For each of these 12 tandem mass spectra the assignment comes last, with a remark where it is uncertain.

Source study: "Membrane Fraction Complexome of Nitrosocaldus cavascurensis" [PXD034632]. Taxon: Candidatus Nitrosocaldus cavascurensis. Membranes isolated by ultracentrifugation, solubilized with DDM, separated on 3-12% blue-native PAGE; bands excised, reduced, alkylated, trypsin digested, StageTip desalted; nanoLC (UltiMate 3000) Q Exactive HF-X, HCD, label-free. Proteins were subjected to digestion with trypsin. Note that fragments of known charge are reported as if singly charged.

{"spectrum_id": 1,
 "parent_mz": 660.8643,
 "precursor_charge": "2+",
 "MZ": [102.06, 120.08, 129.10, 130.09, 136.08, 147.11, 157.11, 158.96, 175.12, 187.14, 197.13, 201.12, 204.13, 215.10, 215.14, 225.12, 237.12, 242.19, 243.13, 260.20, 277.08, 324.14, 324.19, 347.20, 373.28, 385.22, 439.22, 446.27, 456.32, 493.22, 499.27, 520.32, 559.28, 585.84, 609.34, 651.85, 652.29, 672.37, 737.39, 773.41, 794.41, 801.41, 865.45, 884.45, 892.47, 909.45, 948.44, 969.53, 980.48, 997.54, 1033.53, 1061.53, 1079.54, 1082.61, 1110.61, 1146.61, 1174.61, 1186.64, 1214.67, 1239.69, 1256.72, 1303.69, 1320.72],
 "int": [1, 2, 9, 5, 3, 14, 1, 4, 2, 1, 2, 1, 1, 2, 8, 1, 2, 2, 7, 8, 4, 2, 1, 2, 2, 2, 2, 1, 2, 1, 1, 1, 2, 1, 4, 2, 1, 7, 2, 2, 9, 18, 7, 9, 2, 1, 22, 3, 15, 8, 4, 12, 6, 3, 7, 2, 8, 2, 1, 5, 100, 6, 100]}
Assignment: RVESSIEM[Oxidation]LLK (99%)
Peak identities: 147.11 is y1; 260.20 is y2; 373.28 is y3; 520.32 is y4; 385.22 is b3; 559.28 is b5; 672.37 is b6; 801.41 is b7; 948.44 is b8; 1061.53 is b9; 1174.61 is b10; 129.10 is y1-H2O; 130.09 is y1-NH3; 242.19 is y2-H2O; 456.32 is y4-CH4SO; 1146.61 is y10-H2O; 884.45 is b8-CH4SO; 1110.61 is b10-CH4SO; 773.41 is a7; 1033.53 is a9; 651.85 is precursor-H2O^2+; 1320.72 is precursor; 102.06 is imm. E

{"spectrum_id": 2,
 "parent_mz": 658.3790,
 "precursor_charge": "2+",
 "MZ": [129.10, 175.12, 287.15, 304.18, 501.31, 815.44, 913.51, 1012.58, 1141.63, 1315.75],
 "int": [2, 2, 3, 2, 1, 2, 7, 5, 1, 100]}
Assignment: FRVPVSEVVQR (90%)
Peak identities: 175.12 is y1; 501.31 is y4; 913.51 is y8; 1012.58 is y9; 304.18 is b2; 815.44 is b7; 1141.63 is b10; 287.15 is b2-NH3; 1315.75 is precursor

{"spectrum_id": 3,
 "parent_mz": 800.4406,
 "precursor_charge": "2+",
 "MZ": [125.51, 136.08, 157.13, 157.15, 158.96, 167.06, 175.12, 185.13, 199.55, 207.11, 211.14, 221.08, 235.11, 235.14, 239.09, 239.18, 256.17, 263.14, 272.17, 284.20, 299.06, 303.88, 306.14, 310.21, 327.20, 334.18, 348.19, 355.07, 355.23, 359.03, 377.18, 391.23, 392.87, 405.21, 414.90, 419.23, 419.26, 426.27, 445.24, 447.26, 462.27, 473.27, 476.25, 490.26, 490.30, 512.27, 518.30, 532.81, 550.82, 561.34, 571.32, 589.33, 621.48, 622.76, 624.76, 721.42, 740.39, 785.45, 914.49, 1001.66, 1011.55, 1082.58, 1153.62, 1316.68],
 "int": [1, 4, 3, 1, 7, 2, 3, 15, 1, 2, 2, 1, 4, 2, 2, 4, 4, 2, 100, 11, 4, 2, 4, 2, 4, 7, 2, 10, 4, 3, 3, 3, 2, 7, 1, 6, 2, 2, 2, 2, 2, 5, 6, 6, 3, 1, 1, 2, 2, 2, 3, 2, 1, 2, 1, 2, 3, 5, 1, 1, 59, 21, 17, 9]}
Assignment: LAVYAAPETILADPR (99%)
Peak identities: 175.12 is y1; 272.17 is y2; 571.32 is y5; 785.45 is y7; 914.49 is y8; 1011.55 is y9; 1082.58 is y10; 1153.62 is y11; 1316.68 is y12; 185.13 is b2; 284.20 is b3; 447.26 is b4; 518.30 is b5; 589.33 is b6; 157.13 is a2; 419.26 is a4; 490.30 is a5; 561.34 is a6; 207.11 is int. YA-CO; 235.11 is int. YA; 235.14 is int. VY-CO; 263.14 is int. VY; 306.14 is int. YAA; 334.18 is int. AVY; 405.21 is int. AVYA; 136.08 is imm. Y

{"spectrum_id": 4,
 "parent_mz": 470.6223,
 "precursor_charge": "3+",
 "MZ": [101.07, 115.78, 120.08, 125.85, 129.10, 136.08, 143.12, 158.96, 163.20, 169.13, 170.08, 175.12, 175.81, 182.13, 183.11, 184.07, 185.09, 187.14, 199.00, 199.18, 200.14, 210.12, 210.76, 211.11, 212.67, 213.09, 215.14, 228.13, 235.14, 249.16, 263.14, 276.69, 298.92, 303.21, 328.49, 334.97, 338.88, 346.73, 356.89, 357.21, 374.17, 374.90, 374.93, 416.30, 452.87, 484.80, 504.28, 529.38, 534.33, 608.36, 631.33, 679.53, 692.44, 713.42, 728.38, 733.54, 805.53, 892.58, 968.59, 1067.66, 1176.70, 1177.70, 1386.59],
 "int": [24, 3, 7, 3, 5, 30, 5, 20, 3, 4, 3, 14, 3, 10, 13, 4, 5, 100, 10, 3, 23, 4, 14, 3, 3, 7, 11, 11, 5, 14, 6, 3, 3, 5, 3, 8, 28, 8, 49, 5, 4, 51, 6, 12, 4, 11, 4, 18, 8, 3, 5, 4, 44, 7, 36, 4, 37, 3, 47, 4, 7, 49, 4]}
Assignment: TLQVYLYLLKR (99%)
Peak identities: 175.12 is y1; 303.21 is y2; 416.30 is y3; 529.38 is y4; 692.44 is y5; 346.73 is y5^2+; 805.53 is y6; 968.59 is y7; 484.80 is y7^2+; 1067.66 is y8; 534.33 is y8^2+; 215.14 is b2; 200.14 is y3-NH3^2+; 187.14 is a2; 228.13 is int. QV; 235.14 is int. VY-CO; 263.14 is int. VY; 504.28 is int. LQVY; 101.07 is imm. Q; 136.08 is imm. Y

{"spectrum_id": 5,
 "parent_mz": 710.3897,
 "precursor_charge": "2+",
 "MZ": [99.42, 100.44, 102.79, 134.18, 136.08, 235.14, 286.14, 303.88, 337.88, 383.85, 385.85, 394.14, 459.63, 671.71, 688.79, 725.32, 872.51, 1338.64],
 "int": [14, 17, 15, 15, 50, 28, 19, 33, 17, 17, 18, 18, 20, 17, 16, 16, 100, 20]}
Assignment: YVDGIPLSSILDK (60%)
Peak identities: 872.51 is y8; 235.14 is a2; 286.14 is int. DGI; 136.08 is imm. Y

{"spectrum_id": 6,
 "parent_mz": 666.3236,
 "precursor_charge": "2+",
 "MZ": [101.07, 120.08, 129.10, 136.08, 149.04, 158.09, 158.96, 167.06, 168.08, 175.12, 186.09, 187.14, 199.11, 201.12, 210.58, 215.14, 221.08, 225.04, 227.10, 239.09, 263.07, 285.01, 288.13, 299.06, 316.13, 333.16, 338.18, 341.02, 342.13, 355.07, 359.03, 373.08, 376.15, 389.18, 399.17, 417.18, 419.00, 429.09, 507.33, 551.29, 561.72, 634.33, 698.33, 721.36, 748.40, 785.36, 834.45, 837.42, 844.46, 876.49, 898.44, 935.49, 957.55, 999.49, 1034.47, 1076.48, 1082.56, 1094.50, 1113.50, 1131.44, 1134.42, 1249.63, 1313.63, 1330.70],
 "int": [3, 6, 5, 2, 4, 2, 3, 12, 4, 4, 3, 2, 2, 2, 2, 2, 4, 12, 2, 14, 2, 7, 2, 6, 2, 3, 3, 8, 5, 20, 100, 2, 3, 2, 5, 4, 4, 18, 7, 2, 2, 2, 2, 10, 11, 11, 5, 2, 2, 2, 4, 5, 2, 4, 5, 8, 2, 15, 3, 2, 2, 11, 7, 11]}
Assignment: QGFTLSM[Oxidation]NVYR (90%)
Peak identities: 175.12 is y1; 338.18 is y2; 551.29 is y4; 698.33 is y5; 785.36 is y6; 898.44 is y7; 999.49 is y8; 186.09 is b2; 333.16 is b3; 634.33 is y5-CH4SO; 721.36 is y6-CH4SO; 834.45 is y7-CH4SO; 935.49 is y8-CH4SO; 1082.56 is y9-CH4SO; 168.08 is b2-H2O; 316.13 is b3-NH3; 417.18 is b4-NH3; 101.07 is a1; 158.09 is a2; 120.08 is imm. F; 136.08 is imm. Y

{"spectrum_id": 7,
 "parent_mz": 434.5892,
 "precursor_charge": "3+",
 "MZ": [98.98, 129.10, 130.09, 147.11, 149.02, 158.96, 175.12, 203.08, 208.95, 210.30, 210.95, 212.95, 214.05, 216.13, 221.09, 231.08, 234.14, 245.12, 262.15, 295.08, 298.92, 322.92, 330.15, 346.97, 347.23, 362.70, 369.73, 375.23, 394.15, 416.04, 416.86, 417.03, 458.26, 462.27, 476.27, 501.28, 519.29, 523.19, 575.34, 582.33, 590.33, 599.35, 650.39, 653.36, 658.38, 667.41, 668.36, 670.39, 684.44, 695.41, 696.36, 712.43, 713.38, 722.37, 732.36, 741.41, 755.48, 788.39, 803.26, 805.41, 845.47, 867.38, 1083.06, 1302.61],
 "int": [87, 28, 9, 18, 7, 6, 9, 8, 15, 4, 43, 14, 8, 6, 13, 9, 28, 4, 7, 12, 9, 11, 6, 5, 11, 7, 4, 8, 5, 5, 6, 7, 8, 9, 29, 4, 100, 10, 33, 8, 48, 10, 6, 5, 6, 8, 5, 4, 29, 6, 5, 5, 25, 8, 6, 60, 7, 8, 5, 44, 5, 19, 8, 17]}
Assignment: KKVENLAGSISR (99%)
Peak identities: 175.12 is y1; 262.15 is y2; 375.23 is y3; 462.27 is y4; 519.29 is y5; 590.33 is y6; 129.10 is b2^2+; 599.35 is b5; 712.43 is b6; 245.12 is y2-NH3; 501.28 is y5-H2O; 582.33 is b5-NH3; 695.41 is b6-NH3; 684.44 is a6

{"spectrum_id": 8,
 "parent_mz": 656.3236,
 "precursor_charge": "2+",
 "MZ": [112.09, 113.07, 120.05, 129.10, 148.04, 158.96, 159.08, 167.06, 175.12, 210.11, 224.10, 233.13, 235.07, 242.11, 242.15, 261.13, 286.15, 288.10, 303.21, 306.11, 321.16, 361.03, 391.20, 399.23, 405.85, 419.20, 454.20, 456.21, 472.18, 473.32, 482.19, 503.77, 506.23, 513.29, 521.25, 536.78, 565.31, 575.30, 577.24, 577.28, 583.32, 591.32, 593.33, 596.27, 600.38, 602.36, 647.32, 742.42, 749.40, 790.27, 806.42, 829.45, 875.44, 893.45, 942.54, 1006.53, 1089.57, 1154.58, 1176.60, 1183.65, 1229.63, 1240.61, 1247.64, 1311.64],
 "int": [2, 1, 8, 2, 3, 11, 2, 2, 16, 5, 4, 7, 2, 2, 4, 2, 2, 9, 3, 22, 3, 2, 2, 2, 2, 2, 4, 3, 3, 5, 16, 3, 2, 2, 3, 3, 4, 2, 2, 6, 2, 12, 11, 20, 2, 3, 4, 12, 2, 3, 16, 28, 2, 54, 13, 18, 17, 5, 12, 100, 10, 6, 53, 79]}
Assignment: ASM[Oxidation]ISGM[Oxidation]EGLKR (99%)
Peak identities: 175.12 is y1; 303.21 is y2; 473.32 is y4; 602.36 is y5; 749.40 is y6; 806.42 is y7; 893.45 is y8; 1006.53 is y9; 503.77 is y9^2+; 577.28 is y10^2+; 1240.61 is y11; 159.08 is b2; 306.11 is b3; 419.20 is b4; 506.23 is b5; 742.42 is y7-CH4SO; 829.45 is y8-CH4SO; 875.44 is y8-H2O; 942.54 is y9-CH4SO; 1089.57 is y10-CH4SO; 1176.60 is y11-CH4SO; 242.11 is b3-CH4SO; 288.10 is b3-H2O; 391.20 is a4; 647.32 is precursor-H2O^2+; 1311.64 is precursor; 112.09 is imm. R-NH3

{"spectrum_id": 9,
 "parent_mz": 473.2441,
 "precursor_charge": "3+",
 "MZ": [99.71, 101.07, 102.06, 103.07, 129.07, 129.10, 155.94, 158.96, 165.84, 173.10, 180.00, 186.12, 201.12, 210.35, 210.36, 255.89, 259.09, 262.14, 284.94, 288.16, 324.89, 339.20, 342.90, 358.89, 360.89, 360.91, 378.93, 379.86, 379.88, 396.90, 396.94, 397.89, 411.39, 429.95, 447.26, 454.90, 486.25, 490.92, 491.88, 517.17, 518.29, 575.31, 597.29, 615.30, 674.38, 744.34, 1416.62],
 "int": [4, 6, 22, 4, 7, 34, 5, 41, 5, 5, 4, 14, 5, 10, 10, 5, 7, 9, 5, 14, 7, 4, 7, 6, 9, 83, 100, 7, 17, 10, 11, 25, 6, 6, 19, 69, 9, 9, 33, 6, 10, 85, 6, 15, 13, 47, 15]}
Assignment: KVEEEEVGAGKDK (99%)
Peak identities: 262.14 is y2; 447.26 is y4; 518.29 is y5; 575.31 is y6; 288.16 is y6^2+; 674.38 is y7; 486.25 is b4; 615.30 is b5; 744.34 is b6; 129.10 is y1-H2O; 339.20 is b3-H2O; 597.29 is b5-H2O; 517.17 is int. EEEE; 102.06 is imm. E

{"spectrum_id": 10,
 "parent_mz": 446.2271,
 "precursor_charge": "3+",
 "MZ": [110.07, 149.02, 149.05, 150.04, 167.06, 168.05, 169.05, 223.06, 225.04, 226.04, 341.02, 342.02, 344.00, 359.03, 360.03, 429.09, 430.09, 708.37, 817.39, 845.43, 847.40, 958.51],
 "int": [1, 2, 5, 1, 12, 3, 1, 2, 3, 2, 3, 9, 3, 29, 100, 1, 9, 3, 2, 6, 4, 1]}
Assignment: GSAYIHGYDVVR (90%)
Peak identities: 708.37 is y6; 845.43 is y7; 958.51 is y8; 110.07 is imm. H

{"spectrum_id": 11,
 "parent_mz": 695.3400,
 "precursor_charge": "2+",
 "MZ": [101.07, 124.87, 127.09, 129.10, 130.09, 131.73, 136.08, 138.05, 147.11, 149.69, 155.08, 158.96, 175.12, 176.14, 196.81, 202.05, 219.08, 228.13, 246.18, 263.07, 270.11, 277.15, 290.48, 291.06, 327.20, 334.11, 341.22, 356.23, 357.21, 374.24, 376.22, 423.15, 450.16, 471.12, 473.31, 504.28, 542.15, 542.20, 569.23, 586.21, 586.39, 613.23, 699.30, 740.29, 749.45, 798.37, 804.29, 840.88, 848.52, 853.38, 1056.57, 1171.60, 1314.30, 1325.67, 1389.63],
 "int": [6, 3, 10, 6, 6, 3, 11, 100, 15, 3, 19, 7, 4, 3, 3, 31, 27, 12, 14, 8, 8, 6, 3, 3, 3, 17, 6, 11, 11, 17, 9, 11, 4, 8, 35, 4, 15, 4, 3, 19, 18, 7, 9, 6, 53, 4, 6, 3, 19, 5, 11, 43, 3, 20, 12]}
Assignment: not identified

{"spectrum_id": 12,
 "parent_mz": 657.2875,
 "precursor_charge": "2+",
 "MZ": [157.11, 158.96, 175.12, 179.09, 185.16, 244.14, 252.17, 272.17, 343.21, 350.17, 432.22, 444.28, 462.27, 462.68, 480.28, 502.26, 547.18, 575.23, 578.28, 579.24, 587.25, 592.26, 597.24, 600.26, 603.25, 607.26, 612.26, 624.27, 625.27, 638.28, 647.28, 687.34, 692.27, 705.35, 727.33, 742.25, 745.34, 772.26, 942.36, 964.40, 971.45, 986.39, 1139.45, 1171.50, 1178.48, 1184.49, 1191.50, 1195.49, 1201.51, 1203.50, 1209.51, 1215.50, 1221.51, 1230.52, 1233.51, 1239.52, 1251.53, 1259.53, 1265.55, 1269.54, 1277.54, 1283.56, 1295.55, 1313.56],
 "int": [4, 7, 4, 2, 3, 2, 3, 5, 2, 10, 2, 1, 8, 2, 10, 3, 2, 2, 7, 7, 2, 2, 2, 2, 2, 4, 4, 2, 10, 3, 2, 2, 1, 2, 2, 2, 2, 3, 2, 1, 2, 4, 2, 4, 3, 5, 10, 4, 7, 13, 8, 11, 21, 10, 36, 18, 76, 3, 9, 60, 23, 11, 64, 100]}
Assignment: no reliable match